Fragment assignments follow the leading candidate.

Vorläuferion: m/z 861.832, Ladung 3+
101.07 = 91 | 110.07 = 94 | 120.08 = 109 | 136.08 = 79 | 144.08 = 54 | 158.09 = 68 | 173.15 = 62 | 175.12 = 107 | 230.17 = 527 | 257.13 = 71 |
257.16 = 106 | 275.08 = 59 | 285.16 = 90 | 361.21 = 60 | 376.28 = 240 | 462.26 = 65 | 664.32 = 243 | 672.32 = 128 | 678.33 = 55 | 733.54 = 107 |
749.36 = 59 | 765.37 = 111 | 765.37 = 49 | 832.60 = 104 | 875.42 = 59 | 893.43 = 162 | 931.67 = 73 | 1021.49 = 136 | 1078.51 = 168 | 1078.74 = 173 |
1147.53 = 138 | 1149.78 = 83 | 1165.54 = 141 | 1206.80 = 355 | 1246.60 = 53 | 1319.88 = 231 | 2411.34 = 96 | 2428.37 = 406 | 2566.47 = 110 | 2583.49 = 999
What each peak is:
2583.49 → precursor
230.17 → tag ion
1206.80 → y7
664.32 → b4
376.28 → y1
1319.88 → y8
1078.74 → y5
1078.51 → b8
893.43 → b6
1165.54 → b9
1147.53 → b9-H2O
1021.49 → b7
765.37 → b5
120.08 → F immonium
733.54 → y2
832.60 → y3
101.07 → Q immonium
1149.78 → y6
931.67 → y4
257.13 → internal QQ
462.26 → b2
361.21 → b1
875.42 → b6-H2O
1246.60 → b10-H2O
Match: (tmt)-MTSDTQQGSVIGAFVVK(tmt)K(tmt), very high
Modifications: a TMT 6/10/11-plex tag on the N-terminus, a TMT 6/10/11-plex tag on K17 and a TMT 6/10/11-plex tag on K18
Molecular formula: C106[13C]12H198N25[15N]3O33S
Backbone bonds with an ion: 16 of 17
Order not fixed by the main ion series: S3-D4

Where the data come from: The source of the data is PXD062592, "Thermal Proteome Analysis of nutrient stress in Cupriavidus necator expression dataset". Source organism: Cupriavidus necator H16. Recorded for this sample: strain: H16; material: cells. Digestion was done with trypsin. What were the spectra measured on? Q Exactive. Fragments with a clear isotope pattern were recalculated as singly charged ions.